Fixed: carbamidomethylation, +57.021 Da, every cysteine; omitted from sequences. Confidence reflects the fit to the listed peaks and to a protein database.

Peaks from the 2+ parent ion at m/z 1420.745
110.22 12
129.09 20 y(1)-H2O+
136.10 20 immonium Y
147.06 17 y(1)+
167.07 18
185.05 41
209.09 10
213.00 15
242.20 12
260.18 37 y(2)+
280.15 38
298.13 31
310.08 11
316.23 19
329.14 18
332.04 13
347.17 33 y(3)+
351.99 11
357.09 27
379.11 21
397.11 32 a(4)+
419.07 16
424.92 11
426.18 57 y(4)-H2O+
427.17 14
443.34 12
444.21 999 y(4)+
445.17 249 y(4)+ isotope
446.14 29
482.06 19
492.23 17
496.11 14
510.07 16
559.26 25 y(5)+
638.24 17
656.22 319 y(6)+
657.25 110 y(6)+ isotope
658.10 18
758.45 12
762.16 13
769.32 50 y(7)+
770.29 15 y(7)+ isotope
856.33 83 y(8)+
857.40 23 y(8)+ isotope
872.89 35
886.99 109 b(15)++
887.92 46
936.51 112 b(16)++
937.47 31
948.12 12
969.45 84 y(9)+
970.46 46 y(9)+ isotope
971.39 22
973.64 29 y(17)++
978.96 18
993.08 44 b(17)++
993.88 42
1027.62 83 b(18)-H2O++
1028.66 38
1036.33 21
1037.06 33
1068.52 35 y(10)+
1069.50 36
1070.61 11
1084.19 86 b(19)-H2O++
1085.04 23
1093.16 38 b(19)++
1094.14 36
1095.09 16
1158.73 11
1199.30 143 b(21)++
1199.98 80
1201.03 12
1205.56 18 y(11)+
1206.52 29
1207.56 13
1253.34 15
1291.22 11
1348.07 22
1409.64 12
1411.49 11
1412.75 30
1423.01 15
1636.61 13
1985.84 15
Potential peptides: {"GFGYVELENREDLIHVLSLPDPSIK": "confident"}
PTMs: none
Calculated mass: 2839.4756 Da
Cleavages seen: 12 of 24
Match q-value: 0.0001
Source protein: Eukaryotic initiation factor 4B (eIF4B, Q7PLL3)
Precursor neutral mass: 2839.475 Da
Stretches of unproven order: G1-E8, N9-I14

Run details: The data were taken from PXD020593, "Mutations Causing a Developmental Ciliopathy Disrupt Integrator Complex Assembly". Organisms in this study: Drosophila melanogaster and Homo sapiens. Sample details: strain: S2. enzyme=trypsin. Source instrument: Orbitrap Fusion. The fragment scans are low resolution (about ±0.5 m/z).